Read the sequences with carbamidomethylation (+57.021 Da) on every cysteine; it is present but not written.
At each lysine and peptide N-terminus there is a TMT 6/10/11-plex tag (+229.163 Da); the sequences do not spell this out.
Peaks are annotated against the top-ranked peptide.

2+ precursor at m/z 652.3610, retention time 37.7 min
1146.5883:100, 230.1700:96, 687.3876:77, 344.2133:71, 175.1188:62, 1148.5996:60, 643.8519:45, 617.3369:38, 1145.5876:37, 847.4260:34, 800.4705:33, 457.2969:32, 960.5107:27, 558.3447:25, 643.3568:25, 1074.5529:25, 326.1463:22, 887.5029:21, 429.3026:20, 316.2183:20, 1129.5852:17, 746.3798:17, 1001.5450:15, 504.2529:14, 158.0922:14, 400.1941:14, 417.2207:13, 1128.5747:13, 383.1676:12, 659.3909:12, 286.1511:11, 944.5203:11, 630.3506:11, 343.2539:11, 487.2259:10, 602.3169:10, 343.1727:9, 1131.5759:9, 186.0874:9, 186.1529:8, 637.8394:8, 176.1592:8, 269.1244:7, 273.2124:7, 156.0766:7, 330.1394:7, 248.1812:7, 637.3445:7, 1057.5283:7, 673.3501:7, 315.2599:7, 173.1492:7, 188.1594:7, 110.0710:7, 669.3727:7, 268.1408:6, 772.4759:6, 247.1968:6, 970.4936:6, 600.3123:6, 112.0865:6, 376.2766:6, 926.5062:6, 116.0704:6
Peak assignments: [(175.1188, "y1 +R"), (417.2207, "y4 +GGQ"), (504.2529, "y5 +S"), (617.3369, "y6 +L"), (746.3798, "y7 +E"), (847.4260, "y8 +T"), (960.5107, "y9 +L"), (344.2133, "b1 +N"), (457.2969, "b2 +L"), (558.3447, "b3 +T"), (687.3876, "b4 +E"), (800.4705, "b5 +L"), (887.5029, "b6 +S"), (944.5203, "b7 +G"), (1001.5450, "b8 +G"), (158.0922, "y1-NH3"), (286.1511, "y2-NH3"), (343.1727, "y3-NH3"), (400.1941, "y4-NH3"), (487.2259, "y5-NH3"), (600.3123, "y6-NH3"), (669.3727, "b4-H2O"), (926.5062, "b7-H2O"), (316.2183, "a1"), (429.3026, "a2"), (659.3909, "a4"), (772.4759, "a5"), (643.3568, "precursor-H2O^2"), (643.8519, "precursor-NH3^2"), (186.0874, "int GQ"), (330.1394, "int SGGQ"), (112.0865, "immonium R-NH3"), (230.1700, "whole tag")]
Peptide call: NLTELSGGQR
Conf.: 99%
Other possibilities: none
Modifications: only the fixed ones
Molecular formula: C51[13C]4H95N16[15N]O19
Intensity explained: 64%
Bonds covered: 9 of 9
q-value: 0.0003

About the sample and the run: Organisms in this study: Homo sapiens and Mus musculus. Conditions of this sample: method: TMT isobaric labelling, high pH reversed-phase fractionation, nanoLC-MS/MS DDA; fraction: fraction 10. Digested with trypsin. Method used for fragmentation: HCD.